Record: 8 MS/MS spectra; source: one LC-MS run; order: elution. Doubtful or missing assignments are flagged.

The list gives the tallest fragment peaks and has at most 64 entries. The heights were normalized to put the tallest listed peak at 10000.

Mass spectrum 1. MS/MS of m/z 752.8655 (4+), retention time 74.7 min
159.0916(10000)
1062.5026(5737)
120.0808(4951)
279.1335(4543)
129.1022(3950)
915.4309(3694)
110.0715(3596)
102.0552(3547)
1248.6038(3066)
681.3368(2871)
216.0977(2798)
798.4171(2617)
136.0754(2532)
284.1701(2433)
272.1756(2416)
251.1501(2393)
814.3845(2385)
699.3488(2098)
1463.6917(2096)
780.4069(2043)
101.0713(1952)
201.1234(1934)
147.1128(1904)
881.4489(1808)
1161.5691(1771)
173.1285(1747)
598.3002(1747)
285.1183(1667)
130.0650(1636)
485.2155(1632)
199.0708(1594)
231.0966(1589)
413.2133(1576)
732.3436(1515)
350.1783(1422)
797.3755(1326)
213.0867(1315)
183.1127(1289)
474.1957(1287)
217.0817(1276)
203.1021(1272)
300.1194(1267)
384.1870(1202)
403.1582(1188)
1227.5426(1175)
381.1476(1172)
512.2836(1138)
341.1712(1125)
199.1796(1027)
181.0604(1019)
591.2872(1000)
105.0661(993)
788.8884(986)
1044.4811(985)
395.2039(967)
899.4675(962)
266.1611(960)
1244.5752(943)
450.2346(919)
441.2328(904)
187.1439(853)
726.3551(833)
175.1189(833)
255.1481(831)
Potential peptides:
1. LHSM[+15.9949]LTVTESEWLSQSVFTC[+71.0371]QVEHK picked at isotope +2	90%
Measured neutral mass: 3007.433 Da (M+2 peak)
Fragment ions:
- y1, 147.1128
- y2, 284.1701
- y3, 413.2133
- y4, 512.2836
- y6, 814.3845
- y7, 915.4309
- y8, 1062.5026
- y9, 1161.5691
- y10, 1248.6038
- y12, 1463.6917
- y12++, 732.3436
- y13++, 788.8884
- b2, 251.1501
- b4, 485.2155
- b5, 598.3002
- b6, 699.3488
- b6++, 350.1783
- b7, 798.4171
- b8, 899.4675
- b8++, 450.2346
- b11, 1244.5752
- y1-H2O, 129.1022
- y2-H2O, 266.1611
- y3-H2O, 395.2039
- y8-H2O, 1044.4811
- b6-H2O, 681.3368
- b6-H2O++, 341.1712
- b7-H2O, 780.4069
- b8-H2O, 881.4489
- b8-H2O++, 441.2328
- int(TV-CO), 173.1285
- int(TV-H2O), 183.1127
- int(ES-H2O), 199.0708
- int(TV), 201.1234
- int(TE-CO), 203.1021
- int(TE-H2O), 213.0867
- int(SQ), 216.0977
- int(ES), 217.0817
- int(TE), 231.0966
- int(SEW), 403.1582
- Q immonium, 101.0713
- E immonium, 102.0552
- H immonium, 110.0715
- F immonium, 120.0808
- W immonium, 159.0916

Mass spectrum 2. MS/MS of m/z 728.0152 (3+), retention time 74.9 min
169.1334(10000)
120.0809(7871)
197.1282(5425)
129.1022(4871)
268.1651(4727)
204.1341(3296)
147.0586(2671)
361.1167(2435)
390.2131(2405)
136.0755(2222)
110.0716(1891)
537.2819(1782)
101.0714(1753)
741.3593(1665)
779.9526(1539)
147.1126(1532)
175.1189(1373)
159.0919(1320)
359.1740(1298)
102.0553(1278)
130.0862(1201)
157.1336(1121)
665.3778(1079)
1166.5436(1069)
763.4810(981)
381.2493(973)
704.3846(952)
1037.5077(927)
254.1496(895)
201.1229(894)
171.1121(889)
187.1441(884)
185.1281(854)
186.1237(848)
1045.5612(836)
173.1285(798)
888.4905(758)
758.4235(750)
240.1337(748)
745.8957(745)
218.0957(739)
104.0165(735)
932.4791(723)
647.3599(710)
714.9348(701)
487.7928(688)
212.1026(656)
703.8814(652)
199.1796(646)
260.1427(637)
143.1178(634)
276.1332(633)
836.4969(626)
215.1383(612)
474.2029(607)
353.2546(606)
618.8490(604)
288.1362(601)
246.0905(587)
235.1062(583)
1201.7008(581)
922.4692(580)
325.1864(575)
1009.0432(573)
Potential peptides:
1. PVALC[+71.0371]ADFQEDEQKFWGK	90%
Measured neutral mass: 2181.024 Da
Fragment ions:
- y1, 147.1126
- y2, 204.1341
- y3, 390.2131
- y4, 537.2819
- y5, 665.3778
- y7, 922.4692
- y8, 1037.5077
- y9, 1166.5436
- b2, 197.1282
- b3, 268.1651
- b4, 381.2493
- b7, 741.3593
- y1-H2O, 129.1022
- y1-NH3, 130.0862
- y2-H2O, 186.1237
- a2, 169.1334
- a4, 353.2546
- int(VA-CO), 143.1178
- int(AL-CO), 157.1336
- int(VA), 171.1121
- int(AL), 185.1281
- int(C[+71.0371]A-CO), 218.0957
- int(C[+71.0371]A), 246.0905
- int(LC[+71.0371]-CO), 260.1427
- int(FQ), 276.1332
- int(LC[+71.0371]), 288.1362
- int(ALC[+71.0371]), 359.1740
- int(C[+71.0371]AD), 361.1167
- int(LC[+71.0371]AD), 474.2029
- Q immonium, 101.0714
- E immonium, 102.0553
- F immonium, 120.0809
- W immonium, 159.0919

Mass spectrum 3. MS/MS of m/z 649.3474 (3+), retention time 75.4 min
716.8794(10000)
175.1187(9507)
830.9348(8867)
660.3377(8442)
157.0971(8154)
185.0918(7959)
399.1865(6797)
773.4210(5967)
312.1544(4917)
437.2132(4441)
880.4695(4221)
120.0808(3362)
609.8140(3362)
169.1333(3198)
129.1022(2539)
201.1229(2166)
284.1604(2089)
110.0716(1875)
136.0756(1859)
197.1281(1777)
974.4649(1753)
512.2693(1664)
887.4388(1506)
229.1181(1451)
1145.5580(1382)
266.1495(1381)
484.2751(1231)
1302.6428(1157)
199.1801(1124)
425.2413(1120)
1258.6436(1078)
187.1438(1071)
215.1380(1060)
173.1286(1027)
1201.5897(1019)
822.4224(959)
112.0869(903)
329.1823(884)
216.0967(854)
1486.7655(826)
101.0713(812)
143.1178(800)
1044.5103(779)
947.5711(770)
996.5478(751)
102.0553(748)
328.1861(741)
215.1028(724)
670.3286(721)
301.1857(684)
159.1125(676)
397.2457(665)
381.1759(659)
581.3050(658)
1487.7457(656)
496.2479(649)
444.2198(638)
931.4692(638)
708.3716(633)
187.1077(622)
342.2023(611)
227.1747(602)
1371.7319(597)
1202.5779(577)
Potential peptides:
1. SPVDIITGGISPVRDFDR picked at isotope +2	99%
Formula: C85H138N24O28; Share of listed intensity explained: 86%; Bonds covered: 10 of 17; Measured neutral mass: 1945.020 Da (M+2 peak)
Fragment ions:
- y1, 175.1187
- y3, 437.2132
- y8++, 496.2479
- y10++, 581.3050
- y11++, 609.8140
- y12++, 660.3377
- y13++, 716.8794
- y14++, 773.4210
- y15++, 830.9348
- y16++, 880.4695
- b2, 185.0918
- b3, 284.1604
- b4, 399.1865
- b5, 512.2693
- y7-NH3, 887.4388
- y7-NH3++, 444.2198
- y8-NH3, 974.4649
- y11-NH3, 1201.5897
- y12-NH3, 1302.6428
- y13-NH3++, 708.3716
- b3-H2O, 266.1495
- b4-H2O, 381.1759
- a2, 157.0971
- a5, 484.2751
- int(PV-CO), 169.1333
- int(IS-CO), 173.1286
- int(VD-CO), 187.1077
- int(IT-CO), 187.1438
- int(PV), 197.1281
- int(II-CO), 199.1801
- int(IS), 201.1229
- int(VD), 215.1028
- int(IT), 215.1380
- int(TGG), 216.0967
- int(II), 227.1747
- int(DI), 229.1181
- int(PVD), 312.1544
- int(VDI), 328.1861
- int(ITGG), 329.1823
- int(DII), 342.2023
- int(ISPV), 397.2457
- int(PVDI), 425.2413
- R-NH3 immonium, 112.0869
- F immonium, 120.0808

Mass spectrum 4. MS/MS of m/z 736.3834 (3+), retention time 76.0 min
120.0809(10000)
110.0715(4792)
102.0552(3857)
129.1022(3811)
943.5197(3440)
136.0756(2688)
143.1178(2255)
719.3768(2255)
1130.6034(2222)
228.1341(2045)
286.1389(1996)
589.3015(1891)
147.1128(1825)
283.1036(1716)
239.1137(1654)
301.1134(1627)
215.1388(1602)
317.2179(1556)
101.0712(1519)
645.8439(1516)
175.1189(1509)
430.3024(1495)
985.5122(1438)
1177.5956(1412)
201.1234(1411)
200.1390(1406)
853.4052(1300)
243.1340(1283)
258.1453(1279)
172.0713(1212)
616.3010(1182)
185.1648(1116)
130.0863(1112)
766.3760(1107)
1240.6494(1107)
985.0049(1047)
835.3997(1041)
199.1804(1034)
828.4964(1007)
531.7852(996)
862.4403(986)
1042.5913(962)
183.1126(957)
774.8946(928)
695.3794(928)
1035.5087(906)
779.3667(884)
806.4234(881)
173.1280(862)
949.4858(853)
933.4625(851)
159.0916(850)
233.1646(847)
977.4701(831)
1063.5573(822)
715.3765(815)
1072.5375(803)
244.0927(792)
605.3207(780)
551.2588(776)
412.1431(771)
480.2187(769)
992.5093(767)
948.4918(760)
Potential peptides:
1. THPPLETPLFSGSAYFVVSR picked at isotope +2	65%
Measured neutral mass: 2206.128 Da (M+2 peak)
Fragment ions:
- y1, 175.1189
- y9, 985.5122
- y10, 1072.5375
- y13++, 715.3765
- b2, 239.1137
- int(PLFSGS), 589.3015
- E immonium, 102.0552
- H immonium, 110.0715
- F immonium, 120.0809
- Y immonium, 136.0756

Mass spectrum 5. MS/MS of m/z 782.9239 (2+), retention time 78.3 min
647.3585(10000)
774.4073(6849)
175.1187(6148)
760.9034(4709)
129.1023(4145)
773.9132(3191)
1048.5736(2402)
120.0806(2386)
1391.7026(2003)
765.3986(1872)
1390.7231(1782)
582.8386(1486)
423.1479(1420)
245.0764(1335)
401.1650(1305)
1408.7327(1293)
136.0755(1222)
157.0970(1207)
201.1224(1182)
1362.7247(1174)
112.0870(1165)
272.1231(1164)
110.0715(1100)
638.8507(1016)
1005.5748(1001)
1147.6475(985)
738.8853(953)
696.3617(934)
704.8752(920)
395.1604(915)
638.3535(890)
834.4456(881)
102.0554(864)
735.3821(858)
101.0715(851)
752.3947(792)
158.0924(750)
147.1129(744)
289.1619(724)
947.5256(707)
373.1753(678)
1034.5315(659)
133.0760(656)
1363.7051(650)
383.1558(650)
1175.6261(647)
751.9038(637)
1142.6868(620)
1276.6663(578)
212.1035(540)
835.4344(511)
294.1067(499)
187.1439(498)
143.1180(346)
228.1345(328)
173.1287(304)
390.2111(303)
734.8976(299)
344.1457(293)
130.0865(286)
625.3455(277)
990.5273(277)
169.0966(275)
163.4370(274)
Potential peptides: not identified
Measured neutral mass: 1563.833 Da

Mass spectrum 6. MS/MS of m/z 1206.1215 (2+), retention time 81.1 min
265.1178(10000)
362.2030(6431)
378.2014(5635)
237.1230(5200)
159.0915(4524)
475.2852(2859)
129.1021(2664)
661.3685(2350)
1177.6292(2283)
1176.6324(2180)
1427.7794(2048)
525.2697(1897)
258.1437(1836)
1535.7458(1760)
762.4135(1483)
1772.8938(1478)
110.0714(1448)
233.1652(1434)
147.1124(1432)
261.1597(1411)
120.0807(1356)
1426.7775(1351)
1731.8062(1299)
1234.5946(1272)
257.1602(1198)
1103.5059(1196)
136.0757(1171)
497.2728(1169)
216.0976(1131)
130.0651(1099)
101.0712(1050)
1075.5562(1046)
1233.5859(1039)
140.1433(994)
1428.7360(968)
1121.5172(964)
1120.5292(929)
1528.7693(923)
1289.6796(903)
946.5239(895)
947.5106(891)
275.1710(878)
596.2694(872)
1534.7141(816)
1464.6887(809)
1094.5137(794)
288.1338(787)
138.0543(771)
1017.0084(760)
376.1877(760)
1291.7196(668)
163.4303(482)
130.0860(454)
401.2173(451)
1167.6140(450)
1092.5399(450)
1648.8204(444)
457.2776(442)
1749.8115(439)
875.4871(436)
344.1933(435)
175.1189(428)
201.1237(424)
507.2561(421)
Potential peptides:
1. TYIFIDETHITEALTWLSQK picked at isotope +2	99%
Formula: C112H169N25O34; Share of listed intensity explained: 74%; Bonds covered: 12 of 19; Measured neutral mass: 2410.228 Da (M+2 peak)
Fragment ions:
- y1, 147.1124
- y2, 275.1710
- y3, 362.2030
- y4, 475.2852
- y5, 661.3685
- y6, 762.4135
- y10, 1176.6324
- y12, 1426.7775
- b2, 265.1178
- b3, 378.2014
- b4, 525.2697
- b9, 1120.5292
- y1-H2O, 129.1021
- y1-NH3, 130.0860
- y2-H2O, 257.1602
- y2-NH3, 258.1437
- y3-H2O, 344.1933
- y4-H2O, 457.2776
- b4-H2O, 507.2561
- a2, 237.1230
- a4, 497.2728
- a9, 1092.5399
- int(LS), 201.1237
- int(SQ), 216.0976
- int(IF-CO), 233.1652
- int(IF), 261.1597
- int(TW), 288.1338
- int(FID), 376.1877
- int(LTW), 401.2173
- Q immonium, 101.0712
- H immonium, 110.0714
- F immonium, 120.0807
- Y immonium, 136.0757
- W immonium, 159.0915
- y10 isotope, 1177.6292
- y12 isotope, 1427.7794

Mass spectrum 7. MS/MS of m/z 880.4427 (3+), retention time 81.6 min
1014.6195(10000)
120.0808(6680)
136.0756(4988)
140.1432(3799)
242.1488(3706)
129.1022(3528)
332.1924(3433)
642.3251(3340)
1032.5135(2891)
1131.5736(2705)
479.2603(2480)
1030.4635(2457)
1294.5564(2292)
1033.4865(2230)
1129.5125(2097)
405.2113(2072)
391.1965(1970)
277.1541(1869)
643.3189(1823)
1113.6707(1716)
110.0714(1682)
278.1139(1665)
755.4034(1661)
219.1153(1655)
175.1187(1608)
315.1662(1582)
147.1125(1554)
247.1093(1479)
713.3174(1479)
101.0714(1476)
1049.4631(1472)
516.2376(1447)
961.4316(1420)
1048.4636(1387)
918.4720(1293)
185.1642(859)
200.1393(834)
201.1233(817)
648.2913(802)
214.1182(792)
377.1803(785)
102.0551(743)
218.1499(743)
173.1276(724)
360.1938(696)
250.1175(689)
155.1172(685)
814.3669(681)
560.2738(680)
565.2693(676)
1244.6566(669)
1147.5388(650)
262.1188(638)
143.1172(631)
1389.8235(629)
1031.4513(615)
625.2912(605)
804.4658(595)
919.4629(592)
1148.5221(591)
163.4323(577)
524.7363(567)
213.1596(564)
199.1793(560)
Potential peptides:
1. LFDEHATFSVM[+15.9949]VLVNYIYFNAK picked at isotope +2	99%
Formula: C125H181N27O34S; Share of listed intensity explained: 65%; Bonds covered: 16 of 21; Measured neutral mass: 2638.306 Da (M+2 peak)
Fragment ions:
- y1, 147.1125
- y2, 218.1499
- y3, 332.1924
- y4, 479.2603
- y5, 642.3251
- y6, 755.4034
- y7, 918.4720
- y8, 1032.5135
- y9, 1131.5736
- y10, 1244.6566
- b6, 713.3174
- b7, 814.3669
- b8, 961.4316
- b9, 1048.4636
- b9++, 524.7363
- b10, 1147.5388
- b11, 1294.5564
- y1-H2O, 129.1022
- y2-H2O, 200.1393
- y2-NH3, 201.1233
- y3-NH3, 315.1662
- y5-NH3, 625.2912
- b9-H2O, 1030.4635
- b10-H2O, 1129.5125
- b10-H2O++, 565.2693
- int(VL-CO), 185.1642
- int(VL), 213.1596
- int(VN), 214.1182
- int(VM[+15.9949]-CO), 219.1153
- int(VM[+15.9949]), 247.1093
- int(NY-CO), 250.1175
- int(FN), 262.1188
- int(YI), 277.1541
- int(NY), 278.1139
- int(M[+15.9949]VL), 360.1938
- int(VNY), 377.1803
- int(NYI), 391.1965
- E immonium, 102.0551
- H immonium, 110.0714
- F immonium, 120.0808
- Y immonium, 136.0756
- b9 isotope, 1049.4631

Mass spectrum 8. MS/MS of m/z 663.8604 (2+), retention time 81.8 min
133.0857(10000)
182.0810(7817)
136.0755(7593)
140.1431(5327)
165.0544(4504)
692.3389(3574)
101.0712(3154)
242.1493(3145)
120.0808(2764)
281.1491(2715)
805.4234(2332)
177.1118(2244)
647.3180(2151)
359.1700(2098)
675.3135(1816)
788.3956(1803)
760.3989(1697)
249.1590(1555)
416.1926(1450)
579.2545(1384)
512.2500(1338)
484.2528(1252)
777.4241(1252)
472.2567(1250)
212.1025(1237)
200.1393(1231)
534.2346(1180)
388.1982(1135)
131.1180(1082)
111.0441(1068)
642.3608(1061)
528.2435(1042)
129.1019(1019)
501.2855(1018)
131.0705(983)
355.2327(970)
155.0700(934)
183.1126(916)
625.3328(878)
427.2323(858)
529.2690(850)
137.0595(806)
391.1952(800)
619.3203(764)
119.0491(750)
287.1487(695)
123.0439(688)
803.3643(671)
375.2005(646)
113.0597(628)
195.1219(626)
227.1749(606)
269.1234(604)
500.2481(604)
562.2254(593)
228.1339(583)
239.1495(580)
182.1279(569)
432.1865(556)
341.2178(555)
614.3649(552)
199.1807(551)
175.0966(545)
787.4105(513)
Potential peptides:
1. LYGPNFILQVY	85%
Formula: C66H95N13O16; Share of listed intensity explained: 44%; Bonds covered: 4 of 10; Measured neutral mass: 1325.706 Da; Peptide ends: one end was not made by the enzyme
Fragment ions:
- y1, 182.0810
- y2, 281.1491
- b6, 692.3389
- b7, 805.4234
- y3-H2O, 391.1952
- b5-NH3, 528.2435
- b6-NH3, 675.3135
- b7-H2O, 787.4105
- b7-NH3, 788.3956
- a2, 249.1590
- a7, 777.4241
- int(GPN), 269.1234
- int(LQV), 341.2178
- int(ILQ), 355.2327
- int(PNF), 359.1700
- int(NFI), 375.2005
- int(GPNF), 416.1926
- int(YGPN), 432.1865
- int(PNFI), 472.2567
- Q immonium, 101.0712
- F immonium, 120.0808
- Y immonium, 136.0755

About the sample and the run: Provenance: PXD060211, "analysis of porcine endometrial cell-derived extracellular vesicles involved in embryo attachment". The sample was sourced from Sus scrofa domesticus. Sample details: strain: primary endometrial cells; material: extracellular vesicles from cell culture medium; medium: DMEM without fetal bovine serum. The proteins were cleaved with trypsin. The data come from Q Exactive.